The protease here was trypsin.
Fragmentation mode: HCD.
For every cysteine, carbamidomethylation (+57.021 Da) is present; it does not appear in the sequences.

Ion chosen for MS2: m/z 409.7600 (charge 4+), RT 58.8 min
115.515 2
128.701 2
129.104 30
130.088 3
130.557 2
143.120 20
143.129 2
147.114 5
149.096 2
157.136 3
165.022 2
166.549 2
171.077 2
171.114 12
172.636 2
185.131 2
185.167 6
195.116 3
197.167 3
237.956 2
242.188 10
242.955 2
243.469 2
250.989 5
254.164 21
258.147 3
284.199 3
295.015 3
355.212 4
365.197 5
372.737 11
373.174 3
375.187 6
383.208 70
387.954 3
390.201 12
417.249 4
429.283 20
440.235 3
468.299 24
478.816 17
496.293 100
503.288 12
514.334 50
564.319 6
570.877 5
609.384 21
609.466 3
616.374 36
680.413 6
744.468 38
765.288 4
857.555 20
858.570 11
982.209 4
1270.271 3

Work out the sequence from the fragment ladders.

Precursor record: m/z 409.7600 | charge 4+ | neutral mass 1635.011 Da.

The y-ion series, read from the C-terminus, with a start of 19.018 (water plus a proton):
y1 147.114: +128.096 = K
y3 390.201: +243.087 = possibly D + Q, or E + N, or G + W
y4 503.288: +113.087 = L/I
y5 616.374: +113.086 = L/I
y6 744.468: +128.094 = K
y7 857.555: +113.087 = L/I
Final y -> MH+: 778.46 = a gap, left open

With a proton (1.007) as the starting point, the b ladder from the N-terminus reads:
b2 254.164: +253.157 = possibly P + R
b3 383.208: +129.044 = E
b4 496.293: +113.085 = L/I
b5 609.384: +113.091 = L/I
b6 680.413: +71.029 = A

b 680.413 plus y 857.555 differs from the neutral mass plus two protons by 99.06 = V

Together the steps give [253.157]ELLAVLKLL[243.087]K, with each open stretch written as its mass. L = Leu or Ile.

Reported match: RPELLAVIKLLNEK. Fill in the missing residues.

253.157 Da is RP, whose residues add up to 253.154.
243.087 Da is NE, whose residues add up to 243.086.
Calculated mass 1635.008 Da; observed 1635.011 Da.

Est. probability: 99%
Identified fragments: y1 = 147.114; y3 = 390.201; y4 = 503.288; y5 = 616.374; y6 = 744.468; y6++ = 372.737; y7 = 857.555; y7++ = 429.283; y8++ = 478.816; y9++ = 514.334; y10++ = 570.877; b2 = 254.164; b3 = 383.208; b4 = 496.293; b5 = 609.384; b6 = 680.413; y1-H2O = 129.104; y1-NH3 = 130.088; y2-H2O = 258.147; y3-NH3 = 373.174; b3-H2O = 365.197; a3 = 355.212; a4 = 468.299; int(AV-CO) = 143.120; int(LA-CO) = 157.136; int(AV) = 171.114; int(LA) = 185.131; int(IK) = 242.188; int(LAV) = 284.199